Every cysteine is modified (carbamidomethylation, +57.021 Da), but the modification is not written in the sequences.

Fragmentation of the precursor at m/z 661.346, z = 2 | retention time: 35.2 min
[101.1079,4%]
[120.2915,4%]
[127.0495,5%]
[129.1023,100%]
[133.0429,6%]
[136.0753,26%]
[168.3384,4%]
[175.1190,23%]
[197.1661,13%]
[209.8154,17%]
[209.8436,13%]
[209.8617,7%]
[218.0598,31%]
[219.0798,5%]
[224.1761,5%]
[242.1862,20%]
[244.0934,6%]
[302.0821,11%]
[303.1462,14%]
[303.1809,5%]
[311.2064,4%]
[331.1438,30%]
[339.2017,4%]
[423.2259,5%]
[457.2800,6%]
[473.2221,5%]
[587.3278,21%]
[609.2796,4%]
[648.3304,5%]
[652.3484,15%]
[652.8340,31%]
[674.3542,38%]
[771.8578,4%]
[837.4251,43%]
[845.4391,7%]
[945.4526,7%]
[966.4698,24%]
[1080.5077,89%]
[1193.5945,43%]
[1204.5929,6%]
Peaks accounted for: y1 (175.12), y2 (303.18), y5 (587.33), y6 (674.35), y7 (837.43), y8 (966.47), y9 (1080.51), y10 (1193.59), b2 (242.19), b5 (648.33), b2-H2O (224.18), b3-NH3 (339.20), a1 (101.11), parent-H2O++ (652.35), parent-NH3++ (652.83), int NE (244.09), imm Y (136.08)
Peptide call: KLNEYSGNLQR (firm)
Monoisotopic mass: 1320.6786 Da; Share of listed intensity explained: 57%; Cleavages seen: 8 of 10; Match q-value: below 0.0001; Source protein: ATP-dependent protease subunit HslV (hslV, A0A3S6QQ67); Organism: Liquorilactobacillus hordei; Measured neutral mass: 1320.677 Da

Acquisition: Recorded for this sample: organism: Liquorilactobacillus hordei; strain: TMW 1.1822; material: whole culture cells; treatment: none (single culture); time: 10 hour; medium: water kefir medium. enzyme=trypsin. Run on Q Exactive HF, fragmented with HCD.